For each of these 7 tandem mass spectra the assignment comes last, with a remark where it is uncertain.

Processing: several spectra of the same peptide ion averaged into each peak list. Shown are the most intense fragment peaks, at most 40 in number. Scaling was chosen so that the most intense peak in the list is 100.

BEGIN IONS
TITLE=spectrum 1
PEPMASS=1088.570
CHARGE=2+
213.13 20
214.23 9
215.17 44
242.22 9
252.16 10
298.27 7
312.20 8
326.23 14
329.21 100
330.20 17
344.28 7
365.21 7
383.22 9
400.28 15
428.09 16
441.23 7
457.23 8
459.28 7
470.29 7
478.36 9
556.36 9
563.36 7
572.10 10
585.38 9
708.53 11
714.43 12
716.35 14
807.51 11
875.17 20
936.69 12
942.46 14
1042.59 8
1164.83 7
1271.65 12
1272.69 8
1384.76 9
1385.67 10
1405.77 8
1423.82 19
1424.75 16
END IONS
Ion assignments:
y_3 +L(+6.02)VK	365.21
y_4 +I	478.36
y_6 +TE	708.53
y_7 +V	807.51
y_8 +E	936.69
y_10 +EV	1164.83
y_13 +GSD	1423.82
y_16^2+ +PDI	875.17
b_2 +DV	215.17
b_3 +N	329.21
y_13-H2O	1405.77
b_3-NH3	312.20
a_4	400.28
y_13 isotope	1424.75
Candidate: DVNVPDIGSDEVEVTEIL(+6.02)VK
Probability: 99%
Close rivals: -
Bonds covered: 10 of 19

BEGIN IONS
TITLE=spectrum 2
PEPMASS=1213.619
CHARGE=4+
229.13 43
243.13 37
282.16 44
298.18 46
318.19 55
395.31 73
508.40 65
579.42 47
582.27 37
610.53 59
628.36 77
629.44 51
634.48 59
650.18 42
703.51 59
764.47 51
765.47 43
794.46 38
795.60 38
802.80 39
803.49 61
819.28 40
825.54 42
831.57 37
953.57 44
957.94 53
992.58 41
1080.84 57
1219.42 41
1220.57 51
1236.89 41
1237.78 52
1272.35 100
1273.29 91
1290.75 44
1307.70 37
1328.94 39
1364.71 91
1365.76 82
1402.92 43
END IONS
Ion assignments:
y_3 +L(+6.02)EK	395.31
y_4 +L	508.40
y_5 +A	579.42
y_7 +NA	764.47
y_11	1220.57
y_12 +S	1307.70
y_13 +G	1364.71
b_8	992.58
b_10^2+ +QV	610.53
b_11 +A	1290.75
b_12^2+ +N(+0.98)	703.51
b_14^2+ +LS	803.49
b_19^2+	1080.84
b_25^2+	1402.92
y_13 isotope	1365.76
Candidate: LQEHFTVHQVAN(+0.98)LSPQTVEQNAAIFAEAEGLLGSNENVNAALL(+6.02)EK
Probability: 50%
Close rivals: LQEHFTVHQVANLSPQTVEQN(+0.98)AAIFAEAEGLLGSNENVNAALL(+6.02)EK (10%); LQEHFTVHQVANLSPQTVEQNAAIFAEAEGLLGSNENVN(+0.98)AALL(+6.02)EK (10%); LQEHFTVHQVANLSPQTVEQNAAIFAEAEGLLGSN(+0.98)ENVNAALL(+6.02)EK (10%); anything else (20%)
The fragments leave the site open.

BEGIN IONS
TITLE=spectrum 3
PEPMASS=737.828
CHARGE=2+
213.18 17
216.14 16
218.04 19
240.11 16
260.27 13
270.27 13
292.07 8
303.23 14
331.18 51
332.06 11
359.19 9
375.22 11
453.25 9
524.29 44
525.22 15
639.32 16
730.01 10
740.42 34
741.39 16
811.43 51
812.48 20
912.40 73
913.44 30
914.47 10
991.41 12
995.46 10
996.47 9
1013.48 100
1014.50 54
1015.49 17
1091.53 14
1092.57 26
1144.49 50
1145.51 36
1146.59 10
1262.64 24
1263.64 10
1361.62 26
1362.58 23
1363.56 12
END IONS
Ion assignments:
y_3 +FMR	453.25
y_4 +A	524.29
y_5 +D	639.32
y_6 +T	740.42
y_7 +A	811.43
y_8 +T	912.40
y_9 +T	1013.48
y_10 +M	1144.49
y_12 +GC(+57.02)	1361.62
b_3 +IGC(+57.02)	331.18
y_9-H2O	995.46
a_3	303.23
y_4 isotope	525.22
y_6 isotope	741.39
y_7 isotope	812.48
y_8 isotope	913.44
y_9 isotope	1014.50
y_10 isotope	1145.51
y_12 isotope	1362.58
Candidate: IGC(+57.02)MTTATDAFMR
Probability: 99%
Close rivals: -
Bonds covered: 9 of 12

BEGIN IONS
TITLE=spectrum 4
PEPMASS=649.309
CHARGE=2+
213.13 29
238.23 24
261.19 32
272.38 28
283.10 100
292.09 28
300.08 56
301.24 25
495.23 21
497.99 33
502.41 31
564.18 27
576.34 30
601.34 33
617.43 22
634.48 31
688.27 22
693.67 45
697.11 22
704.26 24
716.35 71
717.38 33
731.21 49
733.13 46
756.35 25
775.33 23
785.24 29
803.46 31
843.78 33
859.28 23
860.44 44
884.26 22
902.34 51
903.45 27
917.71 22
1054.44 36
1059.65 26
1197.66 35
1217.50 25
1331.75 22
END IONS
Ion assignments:
y_2 +TY	283.10
b_2 +DP	213.13
b_3 +S	300.08
b_7	716.35
b_8 +W	902.34
y_4-H2O	564.18
a_7	688.27
b_7 isotope	717.38
b_8 isotope	903.45
Candidate: DPSGPYVWITY
Probability: 98%
Close rivals: -
Bonds covered: 5 of 10

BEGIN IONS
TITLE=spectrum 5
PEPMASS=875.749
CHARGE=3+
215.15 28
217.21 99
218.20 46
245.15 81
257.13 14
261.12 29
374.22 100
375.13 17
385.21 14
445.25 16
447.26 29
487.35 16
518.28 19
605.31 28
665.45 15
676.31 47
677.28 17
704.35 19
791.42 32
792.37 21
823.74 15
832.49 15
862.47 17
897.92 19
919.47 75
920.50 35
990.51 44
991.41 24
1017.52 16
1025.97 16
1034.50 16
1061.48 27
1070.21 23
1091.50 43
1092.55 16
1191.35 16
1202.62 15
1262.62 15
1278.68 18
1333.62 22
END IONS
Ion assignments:
y_2 +AK	218.20
y_4 +NN(+0.98)	447.26
y_5 +A	518.28
y_6 +S	605.31
y_7 +A	676.31
y_8 +D	791.42
y_9 +A	862.47
y_10 +G	919.47
y_11 +A	990.51
y_12 +T	1091.50
y_20^2+	1034.50
y_21^2+ +A	1070.21
y_23^2+ +EI	1191.35
b_2 +LM	245.15
b_3 +E	374.22
b_4 +I	487.35
b_11	1278.68
y_14-H2O^2+	665.45
a_2	217.21
y_20-NH3^2+ or y_20-H2O^2+	1025.97
b_3 isotope	375.13
y_7 isotope	677.28
y_8 isotope	792.37
y_10 isotope	920.50
y_11 isotope	991.41
y_12 isotope	1092.55
Candidate: LMEIAQQQHAQQQTAGADASANN(+0.98)AK
Probability: 90%
Close rivals: LMEIAQQQHAQQQTAGADASAN(+0.98)NAK (5%)
The fragments leave the site open.
Bonds covered: 15 of 24

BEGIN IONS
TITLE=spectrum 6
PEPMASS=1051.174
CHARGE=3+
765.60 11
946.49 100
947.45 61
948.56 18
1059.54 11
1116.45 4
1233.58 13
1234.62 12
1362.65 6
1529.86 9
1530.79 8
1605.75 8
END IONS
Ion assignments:
y_8	946.49
y_9 +L	1059.54
y_11 +SS	1233.58
y_14 +PAQ	1529.86
y_14^2+	765.60
b_10	1116.45
b_12-H2O	1362.65
b_14-NH3	1605.75
y_8 isotope	947.45
y_11 isotope	1234.62
y_14 isotope	1530.79
Candidate: EGNPIESQFNYTLEPAQSSLPMTPMTLR
Probability: 60%
Close rivals: anything else (40%)

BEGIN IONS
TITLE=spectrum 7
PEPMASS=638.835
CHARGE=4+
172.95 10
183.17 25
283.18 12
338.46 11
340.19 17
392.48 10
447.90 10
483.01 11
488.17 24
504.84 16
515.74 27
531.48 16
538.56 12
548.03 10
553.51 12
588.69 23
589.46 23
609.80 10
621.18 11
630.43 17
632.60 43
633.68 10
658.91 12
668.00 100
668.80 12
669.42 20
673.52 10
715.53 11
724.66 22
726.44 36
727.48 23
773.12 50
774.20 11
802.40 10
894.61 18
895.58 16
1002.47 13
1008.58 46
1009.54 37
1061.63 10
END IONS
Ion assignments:
y_6	673.52
y_7 +E	802.40
y_10 +STA	1061.63
y_10^2+	531.48
y_12^2+ +SN(+0.98)	632.60
y_13^2+ +A	668.00
y_14^2+ +I	724.66
y_15^2+ +P	773.12
y_15^3+	515.74
b_6	669.42
b_7 +G	726.44
b_9 +PA	894.61
b_9^2+	447.90
b_10 +N	1008.58
b_10^2+	504.84
b_11^2+ +P	553.51
y_13-H2O^2+	658.91
y_14-H2O^2+	715.53
y_4 or y_9^2+	488.17
b_12^2+ or y_18^3+	609.80
b_10 isotope	1009.54
Candidate: IRTQGLGPANPIASN(+0.98)STAEGKAQNR
Probability: 98%
Close rivals: -
Bonds covered: 10 of 24

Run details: Derived from Escherichia coli. Ion dissociation was performed by HCD. MS2 resolution: low (0.5 m/z tolerance).